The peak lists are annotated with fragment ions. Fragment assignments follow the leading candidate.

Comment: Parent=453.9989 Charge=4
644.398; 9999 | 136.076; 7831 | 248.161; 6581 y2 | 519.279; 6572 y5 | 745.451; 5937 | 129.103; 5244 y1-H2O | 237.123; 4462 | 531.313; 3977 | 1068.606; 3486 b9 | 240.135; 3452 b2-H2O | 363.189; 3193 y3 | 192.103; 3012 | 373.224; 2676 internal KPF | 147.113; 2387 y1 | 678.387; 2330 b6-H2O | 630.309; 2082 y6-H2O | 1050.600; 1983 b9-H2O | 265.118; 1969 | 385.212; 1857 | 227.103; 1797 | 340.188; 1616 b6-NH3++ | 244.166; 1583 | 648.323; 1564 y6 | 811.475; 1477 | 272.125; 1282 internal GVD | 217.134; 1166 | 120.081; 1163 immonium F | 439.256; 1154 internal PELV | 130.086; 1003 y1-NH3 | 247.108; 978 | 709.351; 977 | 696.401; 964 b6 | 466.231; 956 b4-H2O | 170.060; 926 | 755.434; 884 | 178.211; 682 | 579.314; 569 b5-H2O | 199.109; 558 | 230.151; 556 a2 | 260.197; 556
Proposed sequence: EKPELVKPFPEGVDTK - fairly confident, 90%
Theoretical neutral mass: 1811.9669 Da
Precursor error: -0.2 ppm
Explained intensity: 50%
Bonds covered: 7 of 15
Precursor neutral mass: 1811.966 Da

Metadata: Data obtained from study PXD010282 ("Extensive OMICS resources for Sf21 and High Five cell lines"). Species listed for the study: Spodoptera frugiperda and Trichoplusia ni. The sample: strain: High Five; material: cells; extract: tryptic peptides, high pH reversed-phase prefractionated; method: MaxQuant Andromeda peak list, HCD FTMS. The digest was prepared with trypsin. Fragment peaks have been charge-reduced to 1+ wherever their charge could be determined.